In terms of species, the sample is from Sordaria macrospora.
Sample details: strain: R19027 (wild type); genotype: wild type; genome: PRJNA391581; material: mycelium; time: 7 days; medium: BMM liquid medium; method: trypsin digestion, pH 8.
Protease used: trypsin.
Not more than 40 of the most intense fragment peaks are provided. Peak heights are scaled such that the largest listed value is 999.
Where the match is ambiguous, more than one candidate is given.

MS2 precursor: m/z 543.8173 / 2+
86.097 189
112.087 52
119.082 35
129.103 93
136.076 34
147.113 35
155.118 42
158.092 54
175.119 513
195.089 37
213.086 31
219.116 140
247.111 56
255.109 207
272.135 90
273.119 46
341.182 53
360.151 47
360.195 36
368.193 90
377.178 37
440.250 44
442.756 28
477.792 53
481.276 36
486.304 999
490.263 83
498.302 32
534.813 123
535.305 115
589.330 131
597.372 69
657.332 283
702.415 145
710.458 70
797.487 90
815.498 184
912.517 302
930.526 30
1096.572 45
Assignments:
175.119  y1 +R
377.178  y3 +SD
490.263  y4 +L
589.330  y5 +V
702.415  y6 +I
815.498  y7 +I
486.304  y8^2+ +R
272.135  b2 +DR
498.302  b4 +II
597.372  b5 +V
710.458  b6 +L
797.487  b7 +S
912.517  b8 +D
158.092  y1-17
273.119  y2-17
360.151  y3-17
477.792  y8-17^2+
255.109  b2-17
368.193  b3-17
481.276  b4-17
534.813  prec-18^2+
535.305  prec-17^2+
86.097  L/I immonium
112.087  R-17 immonium
Peptide call: DRIIVLSDR (confident, 99%)
Molecular formula: C46H83N15O15; Precursor mass error: +0.7 ppm; Intensity explained: 79%; Bond coverage: 8 of 8; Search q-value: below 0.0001; From protein: Glutamate synthase [NADH] (SMACR_02431, A0A8S8ZNE8); Protein positions: 678-686; Species: Sordaria macrospora; Residues the ladder does not order: none